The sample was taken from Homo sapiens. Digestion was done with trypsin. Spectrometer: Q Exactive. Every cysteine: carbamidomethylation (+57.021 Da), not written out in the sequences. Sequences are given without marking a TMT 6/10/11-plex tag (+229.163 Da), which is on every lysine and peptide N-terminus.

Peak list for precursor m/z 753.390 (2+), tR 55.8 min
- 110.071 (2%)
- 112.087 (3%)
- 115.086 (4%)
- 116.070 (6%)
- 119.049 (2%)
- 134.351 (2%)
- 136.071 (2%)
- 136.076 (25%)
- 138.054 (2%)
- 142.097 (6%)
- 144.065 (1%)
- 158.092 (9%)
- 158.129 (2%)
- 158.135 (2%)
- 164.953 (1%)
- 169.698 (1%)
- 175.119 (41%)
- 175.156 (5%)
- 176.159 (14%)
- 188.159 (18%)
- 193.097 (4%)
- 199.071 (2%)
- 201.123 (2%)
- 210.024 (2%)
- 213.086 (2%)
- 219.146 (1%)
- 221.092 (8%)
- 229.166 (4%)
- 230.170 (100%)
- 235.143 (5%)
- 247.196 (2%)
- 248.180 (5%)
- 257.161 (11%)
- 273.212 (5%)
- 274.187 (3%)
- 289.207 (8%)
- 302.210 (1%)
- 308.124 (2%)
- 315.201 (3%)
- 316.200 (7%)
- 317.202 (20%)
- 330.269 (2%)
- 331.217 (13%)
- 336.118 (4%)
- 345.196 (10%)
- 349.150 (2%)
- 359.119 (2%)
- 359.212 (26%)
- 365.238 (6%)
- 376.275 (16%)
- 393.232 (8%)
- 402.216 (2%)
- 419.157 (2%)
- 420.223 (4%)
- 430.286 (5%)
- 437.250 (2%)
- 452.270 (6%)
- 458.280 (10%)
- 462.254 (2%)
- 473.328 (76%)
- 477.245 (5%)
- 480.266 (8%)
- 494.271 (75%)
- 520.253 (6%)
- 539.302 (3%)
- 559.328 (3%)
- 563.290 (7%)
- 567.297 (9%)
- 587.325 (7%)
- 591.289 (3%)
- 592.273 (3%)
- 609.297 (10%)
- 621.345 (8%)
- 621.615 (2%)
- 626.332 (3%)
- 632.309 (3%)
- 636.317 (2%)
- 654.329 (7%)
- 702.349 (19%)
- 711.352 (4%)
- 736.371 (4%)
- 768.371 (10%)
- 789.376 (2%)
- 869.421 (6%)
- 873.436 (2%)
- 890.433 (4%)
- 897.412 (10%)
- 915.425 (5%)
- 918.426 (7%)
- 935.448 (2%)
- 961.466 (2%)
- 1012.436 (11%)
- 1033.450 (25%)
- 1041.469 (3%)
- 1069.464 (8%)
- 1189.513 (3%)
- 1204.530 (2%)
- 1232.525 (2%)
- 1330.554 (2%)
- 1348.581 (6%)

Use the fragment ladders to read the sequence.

Precursor record: m/z 753.390 | charge 2+ | neutral mass 1504.765 Da.

The b ladder begins at 1.007 (a proton) and is read from the N-terminus:
b1 359.212: +358.205 = E with the terminal +229.16
b2 458.280: +99.068 = V
b3 587.325: +129.045 = E
b4 702.349: +115.024 = tentatively D
b5 789.376: +87.027 = S
b6 918.426: +129.050 = E
b7 1033.450: +115.024 = D
What is left from the last b ion to MH+ less water: 454.31 = a gap that fits K(+229.16) + P (order open)

These singly charged ions give only part of the sequence: EVE<gap 115.024>SED<gap 454.31>.

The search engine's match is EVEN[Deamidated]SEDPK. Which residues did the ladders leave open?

N[Deamidated] weighs 115.027, for the gap of 115.024.
PK[TMT6plex] weighs 454.311, for the gap of 454.31.
Calculated mass 1504.766 Da; observed 1504.765 Da.

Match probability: 99%
Fragment matches: whole tag (230.170), a1 (331.217), b1 (359.212), y1 (376.275), a2 (430.286), b2 (458.280), y2 (473.328), a3 (559.328), b3 (587.325), b4 (702.349), b5 (789.376), a6 (890.433), b6 (918.426), b7 (1033.450)